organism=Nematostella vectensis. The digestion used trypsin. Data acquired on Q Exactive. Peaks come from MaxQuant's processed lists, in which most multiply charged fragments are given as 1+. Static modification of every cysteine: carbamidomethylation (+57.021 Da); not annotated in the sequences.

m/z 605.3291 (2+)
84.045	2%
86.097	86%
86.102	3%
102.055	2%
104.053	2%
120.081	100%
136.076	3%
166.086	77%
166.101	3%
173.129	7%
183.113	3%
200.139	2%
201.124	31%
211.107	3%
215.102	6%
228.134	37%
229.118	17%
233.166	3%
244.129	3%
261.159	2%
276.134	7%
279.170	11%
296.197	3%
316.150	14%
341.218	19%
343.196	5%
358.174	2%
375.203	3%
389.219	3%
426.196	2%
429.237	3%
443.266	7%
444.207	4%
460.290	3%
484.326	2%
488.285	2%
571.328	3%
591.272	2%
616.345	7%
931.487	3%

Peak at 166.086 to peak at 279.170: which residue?
Observed 113.084, residue mass 113.084, matched to leucine or isoleucine (L/I).

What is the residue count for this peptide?
The peptide has 10 residues.

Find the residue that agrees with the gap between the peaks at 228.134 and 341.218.
The match is leucine or isoleucine (L/I): gap 113.084, residue mass 113.084.

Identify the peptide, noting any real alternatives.
LNLFQTVDLF - 0.99

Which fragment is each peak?
y1 (166.086) | y2 (279.170) | b2 (228.134) | b3 (341.218) | b4 (488.285) | b5 (616.345) | b8 (931.487) | y2-H2O (261.159) | b2-NH3 (211.107) | a2 (200.139) | a4 (460.290) | int. TV-CO (173.129) | int. TV-H2O (183.113) | int. TV (201.124) | int. VD (215.102) | int. DL (229.118) | int. FQ (276.134) | int. TVD (316.150) | int. NLF (375.203) | int. LFQ (389.219) | int. TVDL (429.237) | int. QTVD (444.207) | Imm-Q-NH3 (84.045) | Imm-L/I (86.097) | Imm-F (120.081)

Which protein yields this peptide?
Calponin-homology (CH) domain-containing protein (NEMVEDRAFT_v1g200103, A7RPE4), residues 110 to 119.

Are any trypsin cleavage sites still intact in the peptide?
No site was missed.

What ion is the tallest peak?
That peak, m/z 120.081, is Imm-F: the immonium ion of phenylalanine.